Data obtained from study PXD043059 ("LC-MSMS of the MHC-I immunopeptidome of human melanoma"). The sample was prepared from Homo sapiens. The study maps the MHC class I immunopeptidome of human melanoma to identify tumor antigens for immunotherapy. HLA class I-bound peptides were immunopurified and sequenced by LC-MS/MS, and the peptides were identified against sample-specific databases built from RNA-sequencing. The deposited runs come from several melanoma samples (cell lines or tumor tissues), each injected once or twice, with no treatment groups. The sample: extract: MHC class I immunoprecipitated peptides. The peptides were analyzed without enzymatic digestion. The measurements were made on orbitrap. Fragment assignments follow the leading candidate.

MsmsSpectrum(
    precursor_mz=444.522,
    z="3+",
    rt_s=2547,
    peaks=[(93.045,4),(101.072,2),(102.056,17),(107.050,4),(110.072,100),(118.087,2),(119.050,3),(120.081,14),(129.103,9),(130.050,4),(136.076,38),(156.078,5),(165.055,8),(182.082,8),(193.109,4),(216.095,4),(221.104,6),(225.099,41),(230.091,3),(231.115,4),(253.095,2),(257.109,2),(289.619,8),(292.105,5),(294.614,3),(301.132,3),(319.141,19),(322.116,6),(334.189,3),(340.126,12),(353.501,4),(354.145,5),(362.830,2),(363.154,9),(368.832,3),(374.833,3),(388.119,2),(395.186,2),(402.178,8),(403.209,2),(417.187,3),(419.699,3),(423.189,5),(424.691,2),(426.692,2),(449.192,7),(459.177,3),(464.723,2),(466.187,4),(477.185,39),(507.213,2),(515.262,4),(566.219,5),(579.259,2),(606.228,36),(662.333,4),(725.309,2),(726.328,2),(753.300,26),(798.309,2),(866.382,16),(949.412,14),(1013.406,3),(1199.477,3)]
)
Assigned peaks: 102.056 (imm(E)); 110.072 (imm(H)); 120.081 (imm(F)); 136.076 (imm(Y)); 182.082 (y_1); 225.099 (b_2); 230.091 (b_4-H2O 2+); 253.095 (internal DH); 294.614 (b_5-H2O 2+); 301.132 (y_2-H2O); 319.141 (y_2); 322.116 (b_3-H2O); 340.126 (b_3); 402.178 (y_3-CH4SO); 423.189 (parent-CH4SO 3+); 424.691 (b_7-H2O 2+); 449.192 (a_4); 459.177 (b_4-H2O); 477.185 (b_4); 507.213 (b_8 2+); 515.262 (y_4-CH4SO); 579.259 (y_4); 606.228 (b_5); 662.333 (y_5-CH4SO); 726.328 (y_5); 753.300 (b_6); 866.382 (b_7); 949.412 (b_8-CH4SO)
Proposed peptide: HSDHEFLM(+15.99)HY (0.99)
Modifications: oxidation on M8
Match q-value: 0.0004